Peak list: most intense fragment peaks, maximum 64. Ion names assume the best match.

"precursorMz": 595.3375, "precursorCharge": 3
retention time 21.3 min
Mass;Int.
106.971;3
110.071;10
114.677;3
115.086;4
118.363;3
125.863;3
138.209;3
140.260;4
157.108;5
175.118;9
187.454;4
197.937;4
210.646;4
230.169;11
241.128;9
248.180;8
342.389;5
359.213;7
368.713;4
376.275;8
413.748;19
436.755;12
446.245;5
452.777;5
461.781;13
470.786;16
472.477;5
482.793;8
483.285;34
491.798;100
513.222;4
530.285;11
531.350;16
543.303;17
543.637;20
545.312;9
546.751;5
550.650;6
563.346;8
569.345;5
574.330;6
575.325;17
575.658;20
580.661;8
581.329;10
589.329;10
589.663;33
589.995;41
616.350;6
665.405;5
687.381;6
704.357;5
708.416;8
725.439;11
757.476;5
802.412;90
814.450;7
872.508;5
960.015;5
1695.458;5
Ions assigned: {"175.118": "y1 +R", "725.439": "y6", "491.798": "y8^2+ +TR", "359.213": "b1 +[+229.1629]-E", "446.245": "b2 +S", "545.312": "b3 +V", "616.350": "b4 +A", "687.381": "b5 +A", "802.412": "b6 +D", "530.285": "b8^2+ +TR", "157.108": "y1-H2O", "708.416": "y6-NH3", "482.793": "y8-H2O^2+", "483.285": "y8-NH3^2+", "589.329": "prec-H2O^3+", "589.663": "prec-NH3^3+", "230.169": "tag ion", "589.995": "prec-NH3^3+ 13C"}
Peptide: [+229.1629]-ESVAADTRPTVRPR
Probability: 0.99
Modifications: a TMT 6/10/11-plex tag on the N-terminus | Chemical formula: C72[13C]4H131N24[15N]O24 | Error: +0.2 ppm | Backbone bonds with an ion: 8 of 13 | Taxon: Felis catus

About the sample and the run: Taxonomy: Felis catus. Sample details: material: kidney cortex. Peptides were produced with trypsin as the protease. The mass spectrometer used for acquisition was Orbitrap Fusion Lumos.